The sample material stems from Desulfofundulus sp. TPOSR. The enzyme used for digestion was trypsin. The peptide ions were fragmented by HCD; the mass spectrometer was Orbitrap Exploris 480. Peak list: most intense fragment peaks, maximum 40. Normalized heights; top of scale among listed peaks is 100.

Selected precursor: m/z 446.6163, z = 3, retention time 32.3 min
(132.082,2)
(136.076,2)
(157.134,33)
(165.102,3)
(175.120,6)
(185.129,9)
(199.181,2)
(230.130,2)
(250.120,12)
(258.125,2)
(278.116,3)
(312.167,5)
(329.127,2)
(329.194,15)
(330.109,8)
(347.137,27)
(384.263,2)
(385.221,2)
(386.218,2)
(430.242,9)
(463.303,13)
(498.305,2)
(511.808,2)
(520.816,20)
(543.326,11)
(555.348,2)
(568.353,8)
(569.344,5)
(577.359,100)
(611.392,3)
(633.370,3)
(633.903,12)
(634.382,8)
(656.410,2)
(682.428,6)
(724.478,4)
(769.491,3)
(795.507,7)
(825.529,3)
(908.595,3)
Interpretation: ALIDRLLLTPGR [99%]
PTMs: none | Calculated monoisotopic mass: 1336.8191 Da | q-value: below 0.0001 | Protein: Gamma-glutamyl phosphate reductase (proA, A0A1M6FHS5) | Residues: 68-79 | Precursor neutral mass: 1336.827 Da | Residues the ladder does not order: P10-G11
Fragment matches:
* 157.134 = a2
* 165.102 = y3^2
* 175.120 = y1
* 185.129 = b2
* 312.167 = y3-NH3
* 329.194 = y3
* 385.221 = IDR internal
* 430.242 = y4
* 463.303 = y8^2
* 498.305 = LIDR internal
* 511.808 = y9-H2O^2
* 520.816 = y9^2
* 543.326 = y5
* 568.353 = y10-H2O^2
* 569.344 = b5
* 577.359 = y10^2
* 633.903 = y11^2
* 656.410 = y6
* 682.428 = b6
* 769.491 = y7
* 795.507 = b7
* 908.595 = b8